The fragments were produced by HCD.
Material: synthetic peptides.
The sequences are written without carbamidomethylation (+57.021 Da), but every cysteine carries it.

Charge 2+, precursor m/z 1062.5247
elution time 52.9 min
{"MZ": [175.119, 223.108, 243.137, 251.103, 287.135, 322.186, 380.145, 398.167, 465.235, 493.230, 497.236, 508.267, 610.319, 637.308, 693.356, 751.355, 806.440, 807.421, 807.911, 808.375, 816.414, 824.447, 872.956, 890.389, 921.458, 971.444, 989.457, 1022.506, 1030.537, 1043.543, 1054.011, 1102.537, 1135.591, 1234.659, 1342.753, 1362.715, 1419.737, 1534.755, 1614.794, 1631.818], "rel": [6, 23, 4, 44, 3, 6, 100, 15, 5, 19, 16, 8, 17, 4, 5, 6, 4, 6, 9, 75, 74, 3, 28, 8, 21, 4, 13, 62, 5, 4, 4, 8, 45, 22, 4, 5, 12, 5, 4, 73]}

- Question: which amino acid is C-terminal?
  Arginine, written R.

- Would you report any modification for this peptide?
  Negative.

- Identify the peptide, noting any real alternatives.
  - SYELPDGQVITIGNEWFR | 0.99

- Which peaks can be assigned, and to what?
  175.119 y1, 322.186 y2, 508.267 y3, 637.308 y4, 751.355 y5, 808.375 y6, 921.458 y7, 1022.506 y8, 1135.591 y9, 1234.659 y10, 1362.715 y11, 1419.737 y12, 1534.755 y13, 1631.818 y14, 816.414 y14++, 872.956 y15++, 251.103 b2, 380.145 b3, 493.230 b4, 890.389 b8, 989.457 b9, 1102.537 b10, 1614.794 y14-NH3, 971.444 b9-H2O, 223.108 a2, 465.235 a4, 1054.011 precursor-NH3++, 398.167 PDGQ internal, 497.236 PDGQV internal, 610.319 PDGQVI internal

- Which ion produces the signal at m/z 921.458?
  For m/z 921.458, the assignment is y7: the last 7 residues (IGNEWFR), charge 1+.

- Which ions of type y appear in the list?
  y1, y2, y3, y4, y5, y6, y7, y8, y9, y10, y11, y12, y13, y14 and y15.